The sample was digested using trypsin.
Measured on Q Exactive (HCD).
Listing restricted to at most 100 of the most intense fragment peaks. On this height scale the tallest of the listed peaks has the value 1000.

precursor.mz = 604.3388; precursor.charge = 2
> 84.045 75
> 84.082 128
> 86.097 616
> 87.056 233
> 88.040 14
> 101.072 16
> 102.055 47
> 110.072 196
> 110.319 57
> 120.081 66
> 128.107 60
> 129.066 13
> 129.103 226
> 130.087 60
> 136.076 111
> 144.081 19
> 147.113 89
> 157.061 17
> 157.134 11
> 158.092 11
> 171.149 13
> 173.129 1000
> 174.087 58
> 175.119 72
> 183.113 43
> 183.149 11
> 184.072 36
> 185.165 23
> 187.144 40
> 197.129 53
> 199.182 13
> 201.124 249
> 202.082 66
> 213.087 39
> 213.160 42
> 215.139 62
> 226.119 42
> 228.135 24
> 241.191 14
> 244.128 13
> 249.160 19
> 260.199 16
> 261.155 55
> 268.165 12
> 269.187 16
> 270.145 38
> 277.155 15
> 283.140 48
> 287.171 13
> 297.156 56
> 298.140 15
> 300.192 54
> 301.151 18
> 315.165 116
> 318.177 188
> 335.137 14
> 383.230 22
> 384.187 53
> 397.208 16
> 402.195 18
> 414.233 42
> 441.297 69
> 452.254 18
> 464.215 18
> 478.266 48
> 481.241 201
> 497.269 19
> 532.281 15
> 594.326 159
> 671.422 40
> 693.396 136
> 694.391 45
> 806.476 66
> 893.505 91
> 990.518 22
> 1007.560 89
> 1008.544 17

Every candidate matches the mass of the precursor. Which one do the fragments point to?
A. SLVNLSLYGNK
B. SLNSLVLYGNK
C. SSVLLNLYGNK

B, that is, SLNSLVLYGNK. Count of matched b and y ions: 9 for A, 12 for B and 5 for C.

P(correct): 99%
Fragment ions: 84.082 -> imm. K-NH3, 86.097 -> imm. L/I, 87.056 -> imm. N, 129.103 -> y1-H2O, 130.087 -> y1-NH3, 136.076 -> imm. Y, 147.113 -> y1, 173.129 -> a2, 174.087 -> int(NS-CO), 183.113 -> b2-H2O, 184.072 -> int(NS-H2O), 185.165 -> int(LV-CO), 201.124 -> b2, 202.082 -> int(NS), 213.160 -> int(LV), 228.135 -> int(LN), 244.128 -> y2-NH3, 249.160 -> int(LY-CO), 261.155 -> y2, 277.155 -> int(LY), 287.171 -> a3, 297.156 -> b3-H2O, 298.140 -> b3-NH3, 300.192 -> int(SLV), 301.151 -> y3-NH3, 315.165 -> b3, 318.177 -> y3, 335.137 -> int(YGN), 384.187 -> b4-H2O, 402.195 -> b4, 414.233 -> int(NSLV), 464.215 -> y4-NH3, 481.241 -> y4, 497.269 -> b5-H2O, 594.326 -> y5, 693.396 -> y6, 806.476 -> y7, 893.505 -> y8, 990.518 -> y9-NH3, 1007.560 -> y9